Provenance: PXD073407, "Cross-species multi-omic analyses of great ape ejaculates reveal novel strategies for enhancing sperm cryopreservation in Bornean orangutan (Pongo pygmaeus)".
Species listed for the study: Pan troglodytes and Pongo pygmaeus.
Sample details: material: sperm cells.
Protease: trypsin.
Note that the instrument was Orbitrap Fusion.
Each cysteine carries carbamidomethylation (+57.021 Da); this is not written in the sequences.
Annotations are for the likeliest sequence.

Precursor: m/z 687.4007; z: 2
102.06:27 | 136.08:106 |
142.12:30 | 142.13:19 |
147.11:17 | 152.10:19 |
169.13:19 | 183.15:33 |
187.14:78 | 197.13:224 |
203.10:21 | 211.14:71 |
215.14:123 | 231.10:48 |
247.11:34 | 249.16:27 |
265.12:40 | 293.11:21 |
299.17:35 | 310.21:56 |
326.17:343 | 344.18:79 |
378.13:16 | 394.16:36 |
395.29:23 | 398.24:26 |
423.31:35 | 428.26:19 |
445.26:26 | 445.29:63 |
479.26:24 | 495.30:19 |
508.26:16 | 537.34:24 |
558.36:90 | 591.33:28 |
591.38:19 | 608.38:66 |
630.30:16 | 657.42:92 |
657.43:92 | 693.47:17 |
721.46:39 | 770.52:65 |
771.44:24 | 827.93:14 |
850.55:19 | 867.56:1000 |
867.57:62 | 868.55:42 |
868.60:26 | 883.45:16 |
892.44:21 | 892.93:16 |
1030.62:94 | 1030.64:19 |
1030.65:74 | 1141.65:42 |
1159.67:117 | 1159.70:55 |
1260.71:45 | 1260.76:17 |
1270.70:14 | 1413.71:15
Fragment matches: 102.06 (Imm-E), 136.08 (Imm-Y), 147.11 (y1), 187.14 (a2), 197.13 (b2-H2O), 203.10 (int TE-CO), 211.14 (int PL), 215.14 (b2), 231.10 (int TE), 265.12 (int EY-CO), 293.11 (int EY), 299.17 (int INA), 310.21 (int PLV), 326.17 (b3-H2O), 344.18 (b3), 398.24 (int VINA), 428.26 (y4-NH3), 445.29 (y4), 537.34 (int PLVIN), 558.36 (y5), 608.38 (int PLVINA), 657.43 (y6), 770.52 (y7), 850.55 (y8-NH3), 867.56 (y8), 1030.62 (y9), 1141.65 (y10-H2O), 1159.67 (y10), 1260.71 (y11)
Rank 1: LTEYPLVINAIK
Match confidence: almost certain
Theoretical neutral mass: 1372.7966 Da | Mass error: -7.1 ppm | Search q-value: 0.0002 | Measured neutral mass: 1372.787 Da | Residues whose order the peaks leave open: N9-I11